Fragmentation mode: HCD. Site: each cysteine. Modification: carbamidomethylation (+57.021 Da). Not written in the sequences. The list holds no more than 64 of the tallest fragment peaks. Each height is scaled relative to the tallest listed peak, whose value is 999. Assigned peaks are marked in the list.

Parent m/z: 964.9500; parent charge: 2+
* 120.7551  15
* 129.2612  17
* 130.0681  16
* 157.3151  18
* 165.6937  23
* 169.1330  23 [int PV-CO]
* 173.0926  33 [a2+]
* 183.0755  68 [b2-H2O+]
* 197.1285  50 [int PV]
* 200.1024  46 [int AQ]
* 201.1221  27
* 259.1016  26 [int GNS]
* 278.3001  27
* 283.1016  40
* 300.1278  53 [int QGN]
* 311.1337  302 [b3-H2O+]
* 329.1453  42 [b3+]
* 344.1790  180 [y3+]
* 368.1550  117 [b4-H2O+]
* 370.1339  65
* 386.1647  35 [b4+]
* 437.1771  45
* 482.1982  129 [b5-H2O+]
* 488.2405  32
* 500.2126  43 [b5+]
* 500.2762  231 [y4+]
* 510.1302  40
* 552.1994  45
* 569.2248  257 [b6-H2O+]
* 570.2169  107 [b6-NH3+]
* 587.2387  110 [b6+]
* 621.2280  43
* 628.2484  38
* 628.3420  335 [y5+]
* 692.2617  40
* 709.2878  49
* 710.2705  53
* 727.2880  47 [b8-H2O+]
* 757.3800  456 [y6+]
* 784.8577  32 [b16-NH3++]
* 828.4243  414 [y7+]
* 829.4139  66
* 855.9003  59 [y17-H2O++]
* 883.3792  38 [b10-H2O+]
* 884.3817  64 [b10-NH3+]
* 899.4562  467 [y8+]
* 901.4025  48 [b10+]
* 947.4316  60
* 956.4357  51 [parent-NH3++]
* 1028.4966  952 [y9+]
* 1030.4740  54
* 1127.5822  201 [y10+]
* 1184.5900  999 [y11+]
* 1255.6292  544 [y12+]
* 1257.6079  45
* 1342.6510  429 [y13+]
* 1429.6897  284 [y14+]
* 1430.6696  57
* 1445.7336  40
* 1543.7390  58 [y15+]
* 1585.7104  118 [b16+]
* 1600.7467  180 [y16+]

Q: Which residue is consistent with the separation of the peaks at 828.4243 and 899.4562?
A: With a residue mass of 71.0371, alanine (A) matches the gap of 71.0319.

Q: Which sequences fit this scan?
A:
* EAQGNSSAGVEAAEQRPVE - 99%

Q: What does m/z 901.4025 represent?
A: The ion observed at m/z 901.4025 is b10+. It represents the first 10 residues (EAQGNSSAGV), charge 1+.

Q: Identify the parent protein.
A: Phostensin (PPP1R18, Q6NYC8), residues 302 to 320.

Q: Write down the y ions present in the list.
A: y3, y4, y5, y6, y7, y8, y9, y10, y11, y12, y13, y14, y15 and y16.

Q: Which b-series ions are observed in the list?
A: b3, b4, b5, b6, b10 and b16.